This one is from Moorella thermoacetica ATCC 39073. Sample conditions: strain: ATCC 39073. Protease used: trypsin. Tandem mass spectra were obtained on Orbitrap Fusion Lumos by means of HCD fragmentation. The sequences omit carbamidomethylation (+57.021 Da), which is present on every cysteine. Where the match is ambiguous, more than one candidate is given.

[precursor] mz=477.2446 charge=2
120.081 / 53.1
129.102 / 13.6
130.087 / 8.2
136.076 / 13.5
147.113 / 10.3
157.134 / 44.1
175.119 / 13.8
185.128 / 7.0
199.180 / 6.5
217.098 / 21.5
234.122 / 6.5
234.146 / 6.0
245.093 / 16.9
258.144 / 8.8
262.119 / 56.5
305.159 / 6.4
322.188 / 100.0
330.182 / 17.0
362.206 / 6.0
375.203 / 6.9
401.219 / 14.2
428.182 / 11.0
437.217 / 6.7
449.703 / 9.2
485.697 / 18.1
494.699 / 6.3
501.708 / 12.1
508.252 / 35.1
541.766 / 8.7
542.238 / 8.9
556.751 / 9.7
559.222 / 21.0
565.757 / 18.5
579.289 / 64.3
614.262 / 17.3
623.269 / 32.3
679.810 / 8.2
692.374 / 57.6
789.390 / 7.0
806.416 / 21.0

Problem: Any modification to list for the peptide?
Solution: No.

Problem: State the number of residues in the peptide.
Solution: Residues: 8.

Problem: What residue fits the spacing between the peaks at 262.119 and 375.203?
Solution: Gap 113.084: leucine or isoleucine (L/I), residue mass 113.084.

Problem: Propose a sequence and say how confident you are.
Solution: FNLAADFR
Chance of being right: 0.99

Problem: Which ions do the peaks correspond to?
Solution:
175.119  y1
322.188  y2
437.217  y3
508.252  y4
579.289  y5
692.374  y6
806.416  y7
262.119  b2
375.203  b3
305.159  y2-NH3
789.390  y7-NH3
245.093  b2-NH3
234.122  a2
157.134  int(LA-CO)
185.128  int(LA)
120.081  imm(F)

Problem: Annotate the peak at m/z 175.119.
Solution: The ion y1 gives the peak at m/z 175.119; it corresponds to the last residue (R), charge 1+.